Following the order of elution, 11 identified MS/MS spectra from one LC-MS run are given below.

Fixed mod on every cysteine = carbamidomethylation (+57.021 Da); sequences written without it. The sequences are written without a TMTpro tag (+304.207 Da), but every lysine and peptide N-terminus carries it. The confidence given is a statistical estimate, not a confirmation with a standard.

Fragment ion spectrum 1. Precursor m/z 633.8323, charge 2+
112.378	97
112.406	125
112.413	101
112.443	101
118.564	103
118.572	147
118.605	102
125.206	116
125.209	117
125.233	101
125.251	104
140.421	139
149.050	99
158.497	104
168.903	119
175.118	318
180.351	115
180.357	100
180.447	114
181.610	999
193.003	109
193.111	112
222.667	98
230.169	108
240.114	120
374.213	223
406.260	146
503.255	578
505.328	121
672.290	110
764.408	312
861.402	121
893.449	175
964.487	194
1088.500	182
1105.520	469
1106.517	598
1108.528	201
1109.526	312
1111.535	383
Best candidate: TVGSDEAQR [near certain]
Modified residues: only the fixed ones
Elemental formula: C45[13C]7H88N14[15N]2O20
Calculated mass: 1265.6536 Da
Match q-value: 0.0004
Neutral mass: 1265.650 Da
Order not shown by the fragments: G3-D5
Marked peaks: y1 (175.118), y3 (374.213), y4 (503.255), y8 (861.402), b1 (406.260), b2 (505.328), b5 (764.408), b6 (893.449), b7 (964.487)

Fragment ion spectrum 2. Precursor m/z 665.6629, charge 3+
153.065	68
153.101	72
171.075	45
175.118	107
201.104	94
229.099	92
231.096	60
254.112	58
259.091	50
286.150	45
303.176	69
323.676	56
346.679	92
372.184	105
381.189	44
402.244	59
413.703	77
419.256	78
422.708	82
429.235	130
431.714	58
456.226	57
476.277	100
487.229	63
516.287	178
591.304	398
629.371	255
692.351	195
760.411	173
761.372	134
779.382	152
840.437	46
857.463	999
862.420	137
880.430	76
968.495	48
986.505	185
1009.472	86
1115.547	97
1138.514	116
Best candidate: NGDTSTEEPMLNVQR [near certain]
Modified residues: only the fixed ones
Elemental formula: C75[13C]7H136N22[15N]2O31S
Calculated mass: 1993.9700 Da
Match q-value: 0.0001
Neutral mass: 1993.967 Da
Order not shown by the fragments: none
Marked peaks: y1 (175.118), y2 (303.176), y3 (402.244), y4 (516.287), y5 (629.371), y6 (760.411), y7 (857.463), y7++ (429.235), y8 (986.505), y9 (1115.547), b1 (419.256), b2 (476.277), b3 (591.304), b4 (692.351), b5 (779.382), b6 (880.430), b7 (1009.472), b8 (1138.514), y2-NH3 (286.150), y7-NH3 (840.437), y8-H2O (968.495), b5-H2O (761.372), b6-H2O (862.420), int PM-CO (201.104), int PM (229.099), int TE (231.096), int EE (259.091), int PMLN (456.226)

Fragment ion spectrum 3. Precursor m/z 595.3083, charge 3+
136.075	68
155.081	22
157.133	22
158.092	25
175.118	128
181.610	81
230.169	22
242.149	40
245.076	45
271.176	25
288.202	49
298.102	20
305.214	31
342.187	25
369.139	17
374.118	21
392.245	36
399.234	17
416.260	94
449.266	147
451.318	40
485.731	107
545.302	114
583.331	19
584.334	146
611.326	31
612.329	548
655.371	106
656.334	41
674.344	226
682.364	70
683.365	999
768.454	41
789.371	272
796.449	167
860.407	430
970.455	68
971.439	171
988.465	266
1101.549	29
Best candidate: SGYAIQADEEQLR [near certain]
Modified residues: only the fixed ones
Elemental formula: C70[13C]7H123N19[15N]2O27
Calculated mass: 1782.9073 Da
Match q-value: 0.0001
Neutral mass: 1782.903 Da
Order not shown by the fragments: none
Marked peaks: y1 (175.118), y2 (288.202), y3 (416.260), y4 (545.302), y5 (674.344), y6 (789.371), y7 (860.407), y8 (988.465), y9 (1101.549), b1 (392.245), b2 (449.266), b3 (612.329), b4 (683.365), b5 (796.449), y1-NH3 (158.092), y2-NH3 (271.176), y3-NH3 (399.234), y5-H2O (656.334), y8-H2O (970.455), y8-NH3 (971.439), y8-H2O++ (485.731), a3 (584.334), a4 (655.371), a5 (768.454), int IQ (242.149), int DE (245.076), int DEE (374.118), Imm-Y (136.075), whole tag (305.214)

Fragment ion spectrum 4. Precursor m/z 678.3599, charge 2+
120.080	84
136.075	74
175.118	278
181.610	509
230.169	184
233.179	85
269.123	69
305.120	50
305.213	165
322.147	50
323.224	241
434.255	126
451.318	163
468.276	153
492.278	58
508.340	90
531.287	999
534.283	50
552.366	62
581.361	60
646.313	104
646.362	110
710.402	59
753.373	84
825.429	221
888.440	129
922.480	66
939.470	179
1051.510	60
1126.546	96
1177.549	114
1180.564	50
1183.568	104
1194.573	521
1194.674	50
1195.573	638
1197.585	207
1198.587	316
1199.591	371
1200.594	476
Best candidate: YLEDGGLER [near certain]
Modified residues: only the fixed ones
Elemental formula: C53[13C]7H95N13[15N]2O20
Calculated mass: 1354.7053 Da
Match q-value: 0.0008
Neutral mass: 1354.705 Da
Order not shown by the fragments: L7-E8
Marked peaks: y1 (175.118), y5 (531.287), y6 (646.313), y8 (888.440), b1 (468.276), b2 (581.361), b3 (710.402), b4 (825.429), b6 (939.470), Imm-Y (136.075), whole tag (305.213)

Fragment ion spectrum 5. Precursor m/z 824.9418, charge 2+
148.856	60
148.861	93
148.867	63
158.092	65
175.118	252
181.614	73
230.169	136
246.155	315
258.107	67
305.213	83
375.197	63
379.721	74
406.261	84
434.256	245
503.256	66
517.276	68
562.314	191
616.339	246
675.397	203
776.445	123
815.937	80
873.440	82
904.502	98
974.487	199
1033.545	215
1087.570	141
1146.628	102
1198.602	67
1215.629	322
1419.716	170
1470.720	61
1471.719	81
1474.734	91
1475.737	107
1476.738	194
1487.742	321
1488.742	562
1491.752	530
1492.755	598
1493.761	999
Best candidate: EQLTQELQEAR [near certain]
Modified residues: only the fixed ones
Elemental formula: C63[13C]7H118N18[15N]2O25
Calculated mass: 1647.8753 Da
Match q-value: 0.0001
Neutral mass: 1647.869 Da
Order not shown by the fragments: none
Marked peaks: y1 (175.118), y2 (246.155), y3 (375.197), y4 (503.256), y5 (616.339), y7 (873.440), y8 (974.487), y9 (1087.570), y10 (1215.629), b1 (434.256), b2 (562.314), b3 (675.397), b4 (776.445), b5 (904.502), b6 (1033.545), b7 (1146.628), y1-NH3 (158.092), y10-NH3 (1198.602), a1 (406.261), parent-H2O++ (815.937), int QE (258.107), whole tag (305.213)

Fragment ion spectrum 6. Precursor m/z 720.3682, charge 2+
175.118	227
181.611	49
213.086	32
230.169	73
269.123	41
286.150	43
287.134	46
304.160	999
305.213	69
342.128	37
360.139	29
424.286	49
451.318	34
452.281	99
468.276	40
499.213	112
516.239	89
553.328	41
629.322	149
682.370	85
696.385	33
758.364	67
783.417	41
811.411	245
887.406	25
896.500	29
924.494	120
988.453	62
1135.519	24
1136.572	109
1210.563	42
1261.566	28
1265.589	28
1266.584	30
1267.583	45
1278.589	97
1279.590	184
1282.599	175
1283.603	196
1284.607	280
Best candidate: FTEELPDER [near certain]
Modified residues: only the fixed ones
Elemental formula: C57[13C]7H99N13[15N]2O22
Calculated mass: 1438.7265 Da
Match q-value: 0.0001
Neutral mass: 1438.722 Da
Order not shown by the fragments: P6-D7
Marked peaks: y1 (175.118), y2 (304.160), y4 (516.239), y5 (629.322), y6 (758.364), y7 (887.406), y8 (988.453), b1 (452.281), b2 (553.328), b3 (682.370), b4 (811.411), b5 (924.494), b7 (1136.572), y2-H2O (286.150), y2-NH3 (287.134), y4-NH3 (499.213), a1 (424.286), a4 (783.417), a5 (896.500), int PD (213.086), int PDE (342.128), int TEE (360.139), whole tag (305.213)

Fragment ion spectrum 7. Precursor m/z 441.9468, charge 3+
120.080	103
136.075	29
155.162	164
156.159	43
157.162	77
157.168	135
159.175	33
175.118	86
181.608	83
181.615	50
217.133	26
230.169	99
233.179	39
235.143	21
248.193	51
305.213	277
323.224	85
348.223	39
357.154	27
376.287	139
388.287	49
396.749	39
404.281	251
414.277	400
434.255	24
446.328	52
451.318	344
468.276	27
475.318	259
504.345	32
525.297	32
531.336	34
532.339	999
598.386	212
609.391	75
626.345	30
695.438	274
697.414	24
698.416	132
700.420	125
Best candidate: VAGPPFK [near certain]
Modified residues: only the fixed ones
Elemental formula: C51[13C]14H104N10[15N]4O14
Calculated mass: 1322.8208 Da
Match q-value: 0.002
Neutral mass: 1322.819 Da
Order not shown by the fragments: none
Marked peaks: y1 (451.318), y2 (598.386), y3 (695.438), y3++ (348.223), y4++ (396.749), b1 (404.281), b2 (475.318), b3 (532.339), a1 (376.287), a3 (504.345), Imm-F (120.080), whole tag (305.213)

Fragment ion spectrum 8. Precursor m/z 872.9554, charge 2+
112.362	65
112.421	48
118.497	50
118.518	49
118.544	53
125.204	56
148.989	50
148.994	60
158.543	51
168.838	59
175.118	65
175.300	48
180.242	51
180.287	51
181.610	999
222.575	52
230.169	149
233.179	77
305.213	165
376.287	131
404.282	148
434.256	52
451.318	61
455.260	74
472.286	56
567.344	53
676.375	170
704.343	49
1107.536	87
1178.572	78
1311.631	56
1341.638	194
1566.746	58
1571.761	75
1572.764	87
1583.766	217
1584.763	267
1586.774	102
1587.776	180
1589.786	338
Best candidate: VYASGGTEGFPLSR [very likely]
Modified residues: only the fixed ones
Elemental formula: C72[13C]7H122N18[15N]2O24
Calculated mass: 1743.9116 Da
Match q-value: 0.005
Neutral mass: 1743.896 Da
Order not shown by the fragments: S4-E8, G9-F10, P11-S13
Marked peaks: y1 (175.118), y4 (472.286), y6 (676.375), y11 (1107.536), y12 (1178.572), y13 (1341.638), b1 (404.282), b2 (567.344), y4-NH3 (455.260), a1 (376.287), whole tag (305.213)

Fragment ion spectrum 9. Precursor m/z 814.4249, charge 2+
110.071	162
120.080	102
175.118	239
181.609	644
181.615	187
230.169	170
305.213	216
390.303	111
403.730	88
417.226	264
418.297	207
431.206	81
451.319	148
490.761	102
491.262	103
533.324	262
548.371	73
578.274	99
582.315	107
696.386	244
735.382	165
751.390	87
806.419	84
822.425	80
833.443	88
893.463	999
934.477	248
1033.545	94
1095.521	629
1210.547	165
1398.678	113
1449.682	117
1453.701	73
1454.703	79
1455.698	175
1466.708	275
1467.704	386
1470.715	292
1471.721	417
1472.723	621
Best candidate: LDSDAAGVFCIR [near certain]
Modified residues: only the fixed ones
Elemental formula: C64[13C]7H115N17[15N]2O22S
Calculated mass: 1626.8360 Da
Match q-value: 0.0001
Neutral mass: 1626.835 Da
Order not shown by the fragments: S3-D4, F9-I11
Marked peaks: y1 (175.118), y6 (751.390), y7 (822.425), y8 (893.463), y10 (1095.521), y11 (1210.547), b1 (418.297), b2 (533.324), b4 (735.382), b5 (806.419), b7 (934.477), b8 (1033.545), y3-NH3 (431.206), y4-NH3 (578.274), a1 (390.303), Imm-F (120.080), whole tag (305.213)

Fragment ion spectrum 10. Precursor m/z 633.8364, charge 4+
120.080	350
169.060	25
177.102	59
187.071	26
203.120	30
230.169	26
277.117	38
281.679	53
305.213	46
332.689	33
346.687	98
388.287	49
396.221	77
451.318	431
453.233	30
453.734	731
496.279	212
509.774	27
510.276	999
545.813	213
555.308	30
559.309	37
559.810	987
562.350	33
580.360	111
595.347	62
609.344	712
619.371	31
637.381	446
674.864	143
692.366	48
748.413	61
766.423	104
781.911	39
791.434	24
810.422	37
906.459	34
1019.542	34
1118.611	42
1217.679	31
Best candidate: YSHVDLVVMVDGFEGEK [near certain]
Modified residues: only the fixed ones
Elemental formula: C102[13C]14H180N22[15N]4O34S
Calculated mass: 2531.3227 Da
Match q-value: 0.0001
Neutral mass: 2531.316 Da
Order not shown by the fragments: Y1-S2, V10-D11
Marked peaks: y1 (451.318), y2 (580.360), y3 (637.381), y4 (766.423), b2 (555.308), b3 (692.366), b3++ (346.687), b4 (791.434), b4++ (396.221), b5 (906.459), b5++ (453.734), b6 (1019.542), b6++ (510.276), b7 (1118.611), b7++ (559.810), b8 (1217.679), b8++ (609.344), b9++ (674.864), b11++ (781.911), b12++ (810.422), y2-H2O (562.350), y2-H2O++ (281.679), y3-H2O (619.371), y4-H2O (748.413), int EG-H2O (169.060), int EG (187.071), int FE (277.117), Imm-F (120.080), whole tag (305.213)

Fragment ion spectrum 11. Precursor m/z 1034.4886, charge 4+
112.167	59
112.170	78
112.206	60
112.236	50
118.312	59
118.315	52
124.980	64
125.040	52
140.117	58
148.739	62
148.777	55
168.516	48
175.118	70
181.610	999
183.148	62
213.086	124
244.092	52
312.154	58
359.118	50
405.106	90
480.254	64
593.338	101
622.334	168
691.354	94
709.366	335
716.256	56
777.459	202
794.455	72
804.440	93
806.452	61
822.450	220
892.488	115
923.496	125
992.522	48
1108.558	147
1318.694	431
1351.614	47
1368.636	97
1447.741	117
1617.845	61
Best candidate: TSESITSNEDVSPDVCDEFTGIEPLSEDAIITGFR [very likely]
Modified residues: only the fixed ones
Elemental formula: C170[13C]7H277N41[15N]2O68S
Calculated mass: 4133.9435 Da
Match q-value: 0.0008
Neutral mass: 4133.925 Da
Order not shown by the fragments: T1-E3, S7-D10, V11-T20, G21-I22, P24-L25, S26-E27, A29-I30, T32-F34
Marked peaks: y1 (175.118), y4 (480.254), y5 (593.338), y7 (777.459), y8 (892.488), y10 (1108.558), y12 (1318.694), y13 (1447.741), y15 (1617.845), b3 (622.334), b4 (709.366), b5 (822.450), b6 (923.496), b10 (1368.636), b4-H2O (691.354), b5-H2O (804.440), b7-H2O (992.522), b10-NH3 (1351.614), a5 (794.455), int PD (213.086), int NE (244.092), int PDV (312.154), int NED (359.118), int CDE (405.106), int PDVCDE (716.256)

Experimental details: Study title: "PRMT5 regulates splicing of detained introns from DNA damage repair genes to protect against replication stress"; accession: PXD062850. The sample was prepared from Homo sapiens. The sample: material: Merkel cell carcinoma cells. Peptides were generated by digestion with trypsin. Fragment spectra were generated by HCD and measured on Orbitrap Eclipse.